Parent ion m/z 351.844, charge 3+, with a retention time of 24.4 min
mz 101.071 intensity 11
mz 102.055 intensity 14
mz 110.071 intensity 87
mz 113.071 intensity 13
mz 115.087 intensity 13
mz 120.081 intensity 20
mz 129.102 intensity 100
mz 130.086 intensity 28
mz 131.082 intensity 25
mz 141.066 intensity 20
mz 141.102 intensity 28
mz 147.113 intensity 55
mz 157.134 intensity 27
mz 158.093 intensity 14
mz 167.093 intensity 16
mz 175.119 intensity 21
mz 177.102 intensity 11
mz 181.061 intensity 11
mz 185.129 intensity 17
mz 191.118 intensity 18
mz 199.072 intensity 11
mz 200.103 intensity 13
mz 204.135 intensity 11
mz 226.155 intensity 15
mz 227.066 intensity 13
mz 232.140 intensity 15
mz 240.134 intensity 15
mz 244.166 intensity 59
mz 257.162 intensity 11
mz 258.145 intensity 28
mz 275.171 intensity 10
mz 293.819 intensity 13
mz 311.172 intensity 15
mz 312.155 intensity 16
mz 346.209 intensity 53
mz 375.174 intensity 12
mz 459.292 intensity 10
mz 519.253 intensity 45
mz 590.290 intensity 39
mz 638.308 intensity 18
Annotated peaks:
  102.055 E immonium
  110.071 H immonium
  129.102 y1-H2O+
  130.086 y1-NH3+
  131.082 a1+
  147.113 y1+
  191.118 y3++
  226.155 y2-H2O+
  244.166 y2+
  375.174 y6-H2O++
  638.308 y5+
ID: (+57.02)-TKEPC(+57.02)HPK [favoured]
Measured neutral mass: 1052.510 Da

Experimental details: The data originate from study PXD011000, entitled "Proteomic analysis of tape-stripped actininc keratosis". Sample organism: Homo sapiens. Experimental condition: material: skin stratum corneum (tape strip); clinical group: normal skin. Protein digestion was performed with trypsin. Spectra from Q Exactive, fragmentation method HCD.